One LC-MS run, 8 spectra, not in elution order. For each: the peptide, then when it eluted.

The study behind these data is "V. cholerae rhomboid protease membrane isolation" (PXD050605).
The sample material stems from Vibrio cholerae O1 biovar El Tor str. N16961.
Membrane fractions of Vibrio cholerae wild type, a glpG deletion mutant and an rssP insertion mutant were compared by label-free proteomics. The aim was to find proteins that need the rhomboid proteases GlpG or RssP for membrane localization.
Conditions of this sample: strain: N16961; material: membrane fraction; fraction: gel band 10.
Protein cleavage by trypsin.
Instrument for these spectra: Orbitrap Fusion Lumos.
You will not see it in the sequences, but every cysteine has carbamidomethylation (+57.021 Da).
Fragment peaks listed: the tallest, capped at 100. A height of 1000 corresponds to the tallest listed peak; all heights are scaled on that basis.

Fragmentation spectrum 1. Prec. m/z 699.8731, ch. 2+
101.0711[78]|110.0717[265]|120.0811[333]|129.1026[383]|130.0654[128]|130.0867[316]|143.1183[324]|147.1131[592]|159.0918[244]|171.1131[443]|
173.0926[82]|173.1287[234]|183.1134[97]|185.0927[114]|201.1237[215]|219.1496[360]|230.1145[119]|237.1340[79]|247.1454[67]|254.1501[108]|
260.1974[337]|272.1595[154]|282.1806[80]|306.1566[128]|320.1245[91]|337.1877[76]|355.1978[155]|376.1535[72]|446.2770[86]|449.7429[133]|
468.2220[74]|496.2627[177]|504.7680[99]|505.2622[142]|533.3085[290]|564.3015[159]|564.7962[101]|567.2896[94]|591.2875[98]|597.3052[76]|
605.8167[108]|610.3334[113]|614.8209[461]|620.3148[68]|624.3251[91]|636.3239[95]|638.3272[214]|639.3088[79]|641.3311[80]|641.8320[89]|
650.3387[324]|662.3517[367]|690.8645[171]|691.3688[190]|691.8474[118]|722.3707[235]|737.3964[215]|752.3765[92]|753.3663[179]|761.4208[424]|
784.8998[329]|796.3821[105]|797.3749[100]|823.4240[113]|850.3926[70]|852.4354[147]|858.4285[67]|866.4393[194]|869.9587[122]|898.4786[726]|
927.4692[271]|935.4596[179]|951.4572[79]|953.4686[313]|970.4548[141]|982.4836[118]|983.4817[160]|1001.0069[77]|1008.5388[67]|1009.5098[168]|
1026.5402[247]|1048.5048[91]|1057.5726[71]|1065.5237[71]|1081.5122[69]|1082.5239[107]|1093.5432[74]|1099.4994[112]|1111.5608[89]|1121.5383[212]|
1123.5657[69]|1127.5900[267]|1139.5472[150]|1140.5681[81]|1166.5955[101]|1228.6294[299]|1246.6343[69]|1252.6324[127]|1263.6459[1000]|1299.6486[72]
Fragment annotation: 147.11 is y_1, 260.20 is y_2, 446.28 is y_3, 533.31 is y_4, 662.35 is y_5, 761.42 is y_6, 898.48 is y_7, 449.74 is y_7++, 1026.54 is y_8, 1127.59 is y_9, 564.30 is y_9++, 1228.63 is y_10, 614.82 is y_10++, 650.34 is y_11++, 171.11 is b_2, 272.16 is b_3, 638.33 is b_6, 737.40 is b_7, 866.44 is b_8, 953.47 is b_9, 1139.55 is b_10, 1252.63 is b_11, 129.10 is y_1-H2O, 130.09 is y_1-NH3, 1009.51 is y_8-NH3, 504.77 is y_8-H2O++, 505.26 is y_8-NH3++, 605.82 is y_10-H2O++, 641.33 is y_11-H2O++, 641.83 is y_11-NH3++, 254.15 is b_3-H2O, 355.20 is b_4-H2O, 620.31 is b_6-H2O, 935.46 is b_9-H2O, 1121.54 is b_10-H2O, 143.12 is a_2, 610.33 is a_6, 1111.56 is a_10, 690.86 is precursor-H2O++, 173.09 is AT internal, 230.11 is TQ internal, 237.13 is HV internal, 468.22 is TTQH internal, 101.07 is Imm-Q, 110.07 is Imm-H, 159.09 is Imm-W, 691.37 is precursor-H2O++ M+1
Shortlist: {"VATTQHVESWLK": "confident, 99%"}
Likely co-fragmented peptide: VFDGLPAHPTNVVEQPHSR/3 at m/z 700.69, with 247.15 is b_2, 496.26 is y_4, 624.33 is y_5, 753.37 is y_6, 852.44 is y_7, 1166.60 is y_10, 1263.65 is y_11
Recorded at 17.9 min

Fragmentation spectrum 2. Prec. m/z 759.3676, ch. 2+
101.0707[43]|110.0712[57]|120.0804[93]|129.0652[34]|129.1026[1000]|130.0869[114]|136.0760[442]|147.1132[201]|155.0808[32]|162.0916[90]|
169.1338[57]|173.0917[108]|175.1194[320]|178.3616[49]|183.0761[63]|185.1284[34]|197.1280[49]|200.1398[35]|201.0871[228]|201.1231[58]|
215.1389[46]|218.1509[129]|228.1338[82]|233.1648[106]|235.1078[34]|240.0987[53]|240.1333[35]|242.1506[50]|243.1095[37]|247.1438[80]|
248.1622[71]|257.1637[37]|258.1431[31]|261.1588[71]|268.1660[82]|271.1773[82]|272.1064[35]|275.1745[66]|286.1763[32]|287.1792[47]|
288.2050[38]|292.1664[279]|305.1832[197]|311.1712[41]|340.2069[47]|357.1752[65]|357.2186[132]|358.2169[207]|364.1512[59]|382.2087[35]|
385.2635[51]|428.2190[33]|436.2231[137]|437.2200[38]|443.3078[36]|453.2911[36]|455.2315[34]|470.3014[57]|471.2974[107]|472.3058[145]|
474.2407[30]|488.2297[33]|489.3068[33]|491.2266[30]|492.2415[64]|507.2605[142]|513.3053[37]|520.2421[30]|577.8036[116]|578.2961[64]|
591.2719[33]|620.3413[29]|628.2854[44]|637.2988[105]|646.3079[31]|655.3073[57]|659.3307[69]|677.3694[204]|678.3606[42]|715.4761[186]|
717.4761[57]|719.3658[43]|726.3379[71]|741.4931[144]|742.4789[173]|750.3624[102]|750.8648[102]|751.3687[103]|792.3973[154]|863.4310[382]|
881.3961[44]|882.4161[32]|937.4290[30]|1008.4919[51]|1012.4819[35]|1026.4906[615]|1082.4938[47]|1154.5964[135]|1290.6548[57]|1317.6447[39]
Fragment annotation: 147.11 is y_1, 218.15 is y_2, 305.18 is y_3, 436.22 is y_4, 507.26 is y_5, 620.34 is y_6, 677.37 is y_7, 792.40 is y_8, 863.43 is y_9, 1026.49 is y_10, 1154.60 is y_11, 577.80 is y_11++, 1317.64 is y_12, 659.33 is y_12++, 201.09 is b_2, 364.15 is b_3, 492.24 is b_4, 655.31 is b_5, 726.34 is b_6, 1082.49 is b_10, 129.10 is y_1-H2O, 130.09 is y_1-NH3, 200.14 is y_2-H2O, 201.12 is y_2-NH3, 1008.49 is y_10-H2O, 183.08 is b_2-H2O, 474.24 is b_4-H2O, 637.30 is b_5-H2O, 173.09 is a_2, 750.36 is precursor-H2O++, 750.86 is precursor-NH3++, 185.13 is LA internal, 235.11 is AY internal, 242.15 is GLA internal, 292.17 is YK internal, 357.18 is ADGL internal, 455.23 is YKY internal, 136.08 is Imm-Y, 751.37 is precursor-NH3++ M+1
Shortlist: {"EAYKYADGLAMSAK": "confident, 99%"}
Recorded at 17.6 min

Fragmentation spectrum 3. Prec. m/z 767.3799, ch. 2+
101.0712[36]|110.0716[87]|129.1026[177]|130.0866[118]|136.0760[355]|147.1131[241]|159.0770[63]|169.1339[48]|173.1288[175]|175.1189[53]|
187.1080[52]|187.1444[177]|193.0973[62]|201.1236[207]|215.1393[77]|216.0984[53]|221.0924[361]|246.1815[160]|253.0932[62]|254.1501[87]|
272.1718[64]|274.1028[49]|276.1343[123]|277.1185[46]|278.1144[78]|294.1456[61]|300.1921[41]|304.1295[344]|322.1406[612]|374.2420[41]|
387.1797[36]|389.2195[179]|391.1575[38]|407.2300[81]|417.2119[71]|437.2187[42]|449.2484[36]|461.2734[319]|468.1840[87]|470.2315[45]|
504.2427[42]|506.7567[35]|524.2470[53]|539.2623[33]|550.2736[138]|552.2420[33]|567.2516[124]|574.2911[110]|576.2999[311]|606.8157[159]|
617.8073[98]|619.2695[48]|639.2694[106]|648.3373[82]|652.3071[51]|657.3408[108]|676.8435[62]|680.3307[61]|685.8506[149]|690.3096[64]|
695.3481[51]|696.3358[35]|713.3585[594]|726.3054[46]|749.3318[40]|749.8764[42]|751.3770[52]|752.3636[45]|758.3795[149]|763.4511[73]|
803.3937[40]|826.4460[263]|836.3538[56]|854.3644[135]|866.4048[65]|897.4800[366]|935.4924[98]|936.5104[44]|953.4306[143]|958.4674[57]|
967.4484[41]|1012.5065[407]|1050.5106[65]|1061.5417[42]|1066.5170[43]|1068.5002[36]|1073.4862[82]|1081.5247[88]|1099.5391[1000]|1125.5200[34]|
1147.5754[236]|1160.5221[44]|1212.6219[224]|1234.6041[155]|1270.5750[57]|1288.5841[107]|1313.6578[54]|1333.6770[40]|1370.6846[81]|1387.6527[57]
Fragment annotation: 147.11 is y_1, 246.18 is y_2, 374.24 is y_3, 461.27 is y_4, 576.30 is y_5, 713.36 is y_6, 826.45 is y_7, 897.48 is y_8, 449.25 is y_8++, 1012.51 is y_9, 506.76 is y_9++, 1099.54 is y_10, 550.27 is y_10++, 1212.62 is y_11, 606.82 is y_11++, 657.34 is y_12++, 1370.68 is y_13, 685.85 is y_13++, 221.09 is b_2, 322.14 is b_3, 958.47 is b_9, 1073.49 is b_10, 1160.52 is b_11, 1288.58 is b_12, 1387.65 is b_13, 129.10 is y_1-H2O, 130.09 is y_1-NH3, 695.35 is y_6-H2O, 696.34 is y_6-NH3, 1081.52 is y_10-H2O, 648.34 is y_12-H2O++, 676.84 is y_13-H2O++, 304.13 is b_3-H2O, 417.21 is b_4-H2O, 504.24 is b_5-H2O, 619.27 is b_6-H2O, 690.31 is b_7-H2O, 803.39 is b_8-H2O, 1270.58 is b_12-H2O, 193.10 is a_2, 294.15 is a_3, 758.38 is precursor-H2O++, 159.08 is GT internal, 173.13 is LS-CO internal, 187.14 is TL-CO internal, 201.12 is LS internal, 215.14 is TL internal, 216.10 is SQ internal, 253.09 is HD internal, 274.10 is SDA internal, 437.22 is DALH internal, 468.18 is HDSQ internal, 101.07 is Imm-Q, 110.07 is Imm-H, 136.08 is Imm-Y
Shortlist: {"YGTLSDALHDSQVK": "confident, 99%"}
Recorded at 18.3 min

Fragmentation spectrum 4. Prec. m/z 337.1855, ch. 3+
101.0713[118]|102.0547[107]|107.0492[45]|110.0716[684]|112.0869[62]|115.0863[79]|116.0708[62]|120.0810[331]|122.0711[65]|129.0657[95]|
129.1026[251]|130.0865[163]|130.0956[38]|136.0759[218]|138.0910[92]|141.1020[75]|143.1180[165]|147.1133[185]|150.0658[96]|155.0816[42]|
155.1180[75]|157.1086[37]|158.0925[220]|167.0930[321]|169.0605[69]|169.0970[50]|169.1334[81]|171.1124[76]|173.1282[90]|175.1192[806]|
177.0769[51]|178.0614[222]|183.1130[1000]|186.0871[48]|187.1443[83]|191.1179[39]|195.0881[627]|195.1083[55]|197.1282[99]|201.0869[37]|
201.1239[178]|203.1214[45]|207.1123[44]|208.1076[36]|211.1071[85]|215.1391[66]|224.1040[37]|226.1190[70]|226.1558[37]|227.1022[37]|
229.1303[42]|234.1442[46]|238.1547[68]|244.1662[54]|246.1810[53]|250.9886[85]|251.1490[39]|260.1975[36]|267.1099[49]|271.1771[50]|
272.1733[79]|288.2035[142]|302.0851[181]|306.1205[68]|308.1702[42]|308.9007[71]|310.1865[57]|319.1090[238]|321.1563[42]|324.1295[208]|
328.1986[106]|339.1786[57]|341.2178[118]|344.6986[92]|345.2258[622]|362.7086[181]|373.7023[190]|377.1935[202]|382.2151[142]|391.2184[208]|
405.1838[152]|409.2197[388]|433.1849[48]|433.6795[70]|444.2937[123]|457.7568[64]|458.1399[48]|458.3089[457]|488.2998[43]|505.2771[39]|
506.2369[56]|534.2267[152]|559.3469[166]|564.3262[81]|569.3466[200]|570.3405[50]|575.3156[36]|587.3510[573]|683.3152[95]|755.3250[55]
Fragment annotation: 175.12 is y_1, 288.20 is y_2, 345.23 is y_3, 458.31 is y_4, 587.35 is y_5, 362.71 is y_6++, 391.22 is y_7++, 157.11 is y_1-H2O, 158.09 is y_1-NH3, 271.18 is y_2-NH3, 328.20 is y_3-NH3, 569.35 is y_5-H2O, 382.22 is y_7-H2O++, 211.11 is b_2-H2O, 405.18 is b_4-H2O, 534.23 is b_5-H2O, 102.05 is a_1, 201.12 is a_2, 505.28 is precursor++, 306.12 is GHE-H2O internal, 324.13 is GHE internal, 110.07 is Imm-H, 112.09 is Imm-R-NH3
Shortlist: {"EVGHELGLR": "confident, 99%"}
Recorded at 15.1 min

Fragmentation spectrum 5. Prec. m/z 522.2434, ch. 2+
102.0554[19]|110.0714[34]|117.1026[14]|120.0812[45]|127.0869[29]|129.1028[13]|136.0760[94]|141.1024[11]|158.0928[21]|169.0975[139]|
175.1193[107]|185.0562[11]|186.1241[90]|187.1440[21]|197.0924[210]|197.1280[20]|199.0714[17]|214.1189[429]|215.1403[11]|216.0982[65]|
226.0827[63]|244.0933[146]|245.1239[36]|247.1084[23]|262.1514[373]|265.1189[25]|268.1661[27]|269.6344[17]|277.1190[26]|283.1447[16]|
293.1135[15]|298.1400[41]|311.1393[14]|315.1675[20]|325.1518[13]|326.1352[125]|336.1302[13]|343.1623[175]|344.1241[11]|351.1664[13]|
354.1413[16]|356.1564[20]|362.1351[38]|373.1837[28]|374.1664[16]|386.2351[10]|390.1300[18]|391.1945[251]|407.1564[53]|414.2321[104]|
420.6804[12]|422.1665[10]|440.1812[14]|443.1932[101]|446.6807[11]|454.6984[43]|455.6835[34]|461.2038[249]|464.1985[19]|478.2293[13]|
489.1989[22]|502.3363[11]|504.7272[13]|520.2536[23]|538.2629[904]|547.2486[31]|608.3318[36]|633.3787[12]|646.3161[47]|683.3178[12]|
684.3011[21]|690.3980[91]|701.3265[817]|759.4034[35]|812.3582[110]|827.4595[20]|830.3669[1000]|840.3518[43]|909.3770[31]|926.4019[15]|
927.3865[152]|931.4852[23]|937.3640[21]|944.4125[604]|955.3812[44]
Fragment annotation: 175.12 is y_1, 262.15 is y_2, 391.19 is y_3, 538.26 is y_4, 269.63 is y_4++, 701.33 is y_5, 351.17 is y_5++, 830.37 is y_6, 944.41 is y_7, 214.12 is b_2, 343.16 is b_3, 158.09 is y_1-NH3, 245.12 is y_2-NH3, 373.18 is y_3-H2O, 374.17 is y_3-NH3, 520.25 is y_4-H2O, 683.32 is y_5-H2O, 684.30 is y_5-NH3, 812.36 is y_6-H2O, 926.40 is y_7-H2O, 927.39 is y_7-NH3, 464.20 is y_7-NH3++, 197.09 is b_2-NH3, 325.15 is b_3-H2O, 326.14 is b_3-NH3, 489.20 is b_4-NH3, 186.12 is a_2, 315.17 is a_3, 216.10 is NE-CO internal, 226.08 is NE-H2O internal, 244.09 is NE internal, 265.12 is EY-CO internal, 277.12 is FE internal, 283.14 is YF-CO internal, 293.11 is EY internal, 311.14 is YF internal, 407.16 is NEY internal, 440.18 is EYF internal, 102.06 is Imm-E, 120.08 is Imm-F, 136.08 is Imm-Y
Shortlist: {"VNEYFESR": "confident, 99%"}
Likely co-fragmented peptide: LTALVQEDR/2 at m/z 522.79, with 215.14 is b_2, 547.25 is y_4, 646.32 is y_5, 759.40 is y_6, 931.49 is y_8
Recorded at 15.4 min

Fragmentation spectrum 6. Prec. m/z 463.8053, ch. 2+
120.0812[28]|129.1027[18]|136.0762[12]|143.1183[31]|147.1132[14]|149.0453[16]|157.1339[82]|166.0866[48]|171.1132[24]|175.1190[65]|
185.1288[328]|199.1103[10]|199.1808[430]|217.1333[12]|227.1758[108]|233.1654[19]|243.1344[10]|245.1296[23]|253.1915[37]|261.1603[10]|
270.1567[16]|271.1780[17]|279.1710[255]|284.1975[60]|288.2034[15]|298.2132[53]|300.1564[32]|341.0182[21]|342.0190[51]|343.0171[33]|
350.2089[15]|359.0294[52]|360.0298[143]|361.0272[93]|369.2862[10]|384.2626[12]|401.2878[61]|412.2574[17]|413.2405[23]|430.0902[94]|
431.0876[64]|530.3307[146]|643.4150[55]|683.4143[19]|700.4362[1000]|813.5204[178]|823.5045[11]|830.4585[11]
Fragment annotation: 175.12 is y_1, 288.20 is y_2, 401.29 is y_3, 530.33 is y_4, 643.42 is y_5, 700.44 is y_6, 813.52 is y_7, 227.18 is b_2, 284.20 is b_3, 271.18 is y_2-NH3, 384.26 is y_3-NH3, 683.41 is y_6-NH3, 199.18 is a_2, 143.12 is LG-CO internal, 171.11 is LG internal, 243.13 is IE internal, 300.16 is GIE internal, 413.24 is LGIE internal
Shortlist: {"LLGIELLR": "confident, 99%"}
Recorded at 23.1 min

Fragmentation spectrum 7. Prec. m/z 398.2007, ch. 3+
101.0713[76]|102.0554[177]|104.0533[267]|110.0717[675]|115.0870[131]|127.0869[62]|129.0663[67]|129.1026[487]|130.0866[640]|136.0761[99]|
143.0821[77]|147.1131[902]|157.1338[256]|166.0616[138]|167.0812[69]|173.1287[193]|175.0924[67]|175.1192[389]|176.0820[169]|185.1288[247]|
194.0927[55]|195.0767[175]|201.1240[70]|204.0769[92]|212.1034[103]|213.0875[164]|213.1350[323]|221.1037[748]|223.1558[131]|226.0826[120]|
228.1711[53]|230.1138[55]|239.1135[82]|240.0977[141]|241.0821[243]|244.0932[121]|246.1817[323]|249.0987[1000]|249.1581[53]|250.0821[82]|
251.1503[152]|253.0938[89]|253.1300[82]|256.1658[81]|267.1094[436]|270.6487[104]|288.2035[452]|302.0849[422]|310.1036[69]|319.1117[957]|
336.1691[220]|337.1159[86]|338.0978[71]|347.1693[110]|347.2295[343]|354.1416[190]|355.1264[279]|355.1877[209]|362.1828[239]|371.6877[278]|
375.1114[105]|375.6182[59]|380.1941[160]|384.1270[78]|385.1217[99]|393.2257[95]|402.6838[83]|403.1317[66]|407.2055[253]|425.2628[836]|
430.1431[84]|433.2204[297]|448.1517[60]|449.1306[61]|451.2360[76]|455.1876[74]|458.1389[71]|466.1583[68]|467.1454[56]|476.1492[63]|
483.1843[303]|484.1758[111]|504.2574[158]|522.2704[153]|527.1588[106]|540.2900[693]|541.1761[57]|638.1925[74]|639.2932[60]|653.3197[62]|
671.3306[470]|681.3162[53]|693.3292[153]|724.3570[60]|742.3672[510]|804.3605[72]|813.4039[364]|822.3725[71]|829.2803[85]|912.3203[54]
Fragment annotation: 175.12 is y_1, 288.20 is y_2, 425.26 is y_3, 213.14 is y_3++, 540.29 is y_4, 270.65 is y_4++, 671.33 is y_5, 336.17 is y_5++, 742.37 is y_6, 371.69 is y_6++, 813.40 is y_7, 407.21 is y_7++, 355.19 is y_9+++, 267.11 is b_2, 380.19 is b_3, 451.24 is b_4, 522.27 is b_5, 724.36 is y_6-H2O, 249.10 is b_2-H2O, 362.18 is b_3-H2O, 433.22 is b_4-H2O, 504.26 is b_5-H2O, 102.06 is a_1, 239.11 is a_2, 115.09 is AA-CO internal, 143.08 is AA internal, 157.13 is LA-CO internal, 185.13 is LA internal, 223.16 is HL-CO internal, 251.15 is HL internal, 253.09 is DH internal, 256.17 is LAA internal, 393.23 is HLAA internal, 104.05 is Imm-M, 110.07 is Imm-H
Shortlist: {"EHLAAMDHLR": "confident, 99%"}
Recorded at 15.0 min

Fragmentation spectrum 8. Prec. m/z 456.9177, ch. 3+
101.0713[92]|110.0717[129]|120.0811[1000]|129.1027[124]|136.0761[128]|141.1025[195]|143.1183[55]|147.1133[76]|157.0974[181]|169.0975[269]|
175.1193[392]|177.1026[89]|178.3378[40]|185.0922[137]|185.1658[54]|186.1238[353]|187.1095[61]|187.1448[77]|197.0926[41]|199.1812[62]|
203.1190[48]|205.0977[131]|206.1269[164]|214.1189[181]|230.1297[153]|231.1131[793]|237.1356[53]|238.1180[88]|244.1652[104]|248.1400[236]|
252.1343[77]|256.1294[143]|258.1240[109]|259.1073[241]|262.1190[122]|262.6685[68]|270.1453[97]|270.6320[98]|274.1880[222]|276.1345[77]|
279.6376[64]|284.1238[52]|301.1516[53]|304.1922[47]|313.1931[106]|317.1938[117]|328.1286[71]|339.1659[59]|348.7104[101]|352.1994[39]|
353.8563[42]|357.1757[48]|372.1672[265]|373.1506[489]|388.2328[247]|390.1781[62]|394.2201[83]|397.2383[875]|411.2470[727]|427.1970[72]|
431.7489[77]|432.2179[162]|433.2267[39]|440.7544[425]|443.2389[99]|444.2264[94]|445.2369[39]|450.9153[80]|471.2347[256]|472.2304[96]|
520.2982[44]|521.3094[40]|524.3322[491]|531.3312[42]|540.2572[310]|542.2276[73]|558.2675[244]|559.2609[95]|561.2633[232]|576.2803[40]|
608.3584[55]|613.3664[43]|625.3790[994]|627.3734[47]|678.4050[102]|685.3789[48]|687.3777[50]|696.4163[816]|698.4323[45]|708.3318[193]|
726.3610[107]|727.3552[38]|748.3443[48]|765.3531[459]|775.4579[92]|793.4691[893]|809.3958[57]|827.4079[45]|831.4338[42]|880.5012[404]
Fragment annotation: 175.12 is y_1, 274.19 is y_2, 411.25 is y_3, 206.13 is y_3++, 524.33 is y_4, 262.67 is y_4++, 625.38 is y_5, 313.19 is y_5++, 696.42 is y_6, 348.71 is y_6++, 793.47 is y_7, 397.24 is y_7++, 880.50 is y_8, 440.75 is y_8++, 276.13 is b_2, 390.18 is b_3, 576.28 is b_5, 394.22 is y_3-NH3, 608.36 is y_5-NH3, 678.41 is y_6-H2O, 775.46 is y_7-H2O, 388.23 is y_7-H2O++, 431.75 is y_8-H2O++, 258.12 is b_2-H2O, 259.11 is b_2-NH3, 372.17 is b_3-H2O, 373.15 is b_3-NH3, 471.23 is b_4-H2O, 558.27 is b_5-H2O, 726.36 is b_7-H2O, 827.41 is b_8-H2O, 101.07 is a_1, 248.14 is a_2, 450.92 is precursor-H2O+++, 141.10 is PA-CO internal, 157.10 is SP-CO internal, 169.10 is PA internal, 185.09 is SP internal, 186.12 is NV-CO internal, 187.11 is VS internal, 214.12 is NV internal, 237.14 is HV internal, 238.12 is SPA-H2O internal, 252.13 is PAT-H2O internal, 256.13 is SPA internal, 262.12 is FN internal, 270.15 is PAT internal, 301.15 is NVS internal, 352.20 is TIH internal, 357.18 is SPAT internal, 110.07 is Imm-H, 120.08 is Imm-F
Shortlist: {"QFNVSPATIHVR": "confident, 99%"}
Likely co-fragmented peptide: FGFEDAAR/2 at m/z 456.71, with 205.10 is b_2, 317.19 is y_3, 432.22 is y_4, 561.26 is y_5, 708.33 is y_6, 765.35 is y_7
Recorded at 18.1 min